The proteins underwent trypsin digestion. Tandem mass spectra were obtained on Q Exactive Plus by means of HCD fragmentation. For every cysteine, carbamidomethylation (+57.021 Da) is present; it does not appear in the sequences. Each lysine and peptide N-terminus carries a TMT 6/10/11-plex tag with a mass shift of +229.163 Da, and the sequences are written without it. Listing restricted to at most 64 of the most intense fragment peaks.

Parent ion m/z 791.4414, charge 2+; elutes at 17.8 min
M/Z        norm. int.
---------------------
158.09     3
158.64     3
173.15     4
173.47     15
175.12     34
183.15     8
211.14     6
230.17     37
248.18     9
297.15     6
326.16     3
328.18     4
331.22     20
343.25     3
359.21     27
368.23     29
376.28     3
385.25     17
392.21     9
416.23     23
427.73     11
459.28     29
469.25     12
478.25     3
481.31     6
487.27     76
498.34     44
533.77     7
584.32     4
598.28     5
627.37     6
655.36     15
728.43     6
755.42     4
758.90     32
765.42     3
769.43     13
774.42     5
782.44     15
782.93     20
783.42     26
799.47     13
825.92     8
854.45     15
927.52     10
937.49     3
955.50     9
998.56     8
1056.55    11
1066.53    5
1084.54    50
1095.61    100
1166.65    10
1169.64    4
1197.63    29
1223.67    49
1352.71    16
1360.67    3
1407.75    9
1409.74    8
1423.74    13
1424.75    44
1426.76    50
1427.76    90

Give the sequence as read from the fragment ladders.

The precursor has m/z 791.4414 and charge 2+, which gives a neutral mass of 1580.868 Da.

Here is the y series, read from the C-terminus and starting from water plus a proton (19.018):
y1 175.12: +156.10 = R
y3 385.25: +210.13 = a gap (could be L/I + P, in either order)
y4 498.34: +113.09 = L/I
y6 728.43: +230.09 = a gap (could be E + T, or M + V, in either order)
y7 799.47: +71.04 = A
y8 927.52: +128.05 = Q
y9 998.56: +71.04 = A
y10 1095.61: +97.05 = P
y11 1166.65: +71.04 = A
y12 1223.67: +57.02 = G
Gap between the last y ion and the whole peptide (MH+): 358.21 = E with the terminal +229.16

Take a proton (1.007) as the start and read the b series from the N-terminus:
b1 359.21: +358.20 = E with the terminal +229.16
b2 416.23: +57.02 = G
b3 487.27: +71.04 = A
b4 584.32: +97.05 = P
b5 655.36: +71.04 = A
b6 783.42: +128.06 = Q
b7 854.45: +71.03 = A
b8 955.50: +101.05 = T
b9 1084.54: +129.04 = E
b10 1197.63: +113.09 = L/I
b12 1407.75: +210.12 = a gap (could be L/I + P, in either order)
Last b -> MH+ - H2O (whole peptide): 156.11 = R

The steps fix EGAPAQATEL[gap 210.12]R, where a mass stands for residues that they leave open. I and L are not distinguished.

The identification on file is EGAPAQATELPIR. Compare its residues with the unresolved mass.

PI accounts for the 210.12 gap (calc. 210.137).
The peptide's calculated mass is 1580.873 Da.

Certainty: confident, 99%
Peaks accounted for: 158.09 is y1-NH3; 175.12 is y1; 183.15 is int LP-CO; 211.14 is int LP; 230.17 is tag ion; 297.15 is int PAQ; 331.22 is a1; 359.21 is b1; 368.23 is y3-NH3; 385.25 is y3; 416.23 is b2; 459.28 is a3; 481.31 is y4-NH3; 487.27 is b3; 498.34 is y4; 584.32 is b4; 598.28 is int PAQATE; 655.36 is b5; 728.43 is y6; 755.42 is a6; 782.44 is p-H2O^2; 782.93 is p-NH3^2; 783.42 is b6; 799.47 is y7; 854.45 is b7; 927.52 is y8; 937.49 is b8-H2O; 955.50 is b8; 998.56 is y9; 1056.55 is a9; 1066.53 is b9-H2O; 1084.54 is b9; 1095.61 is y10; 1166.65 is y11; 1169.64 is a10; 1197.63 is b10; 1223.67 is y12; 1407.75 is b12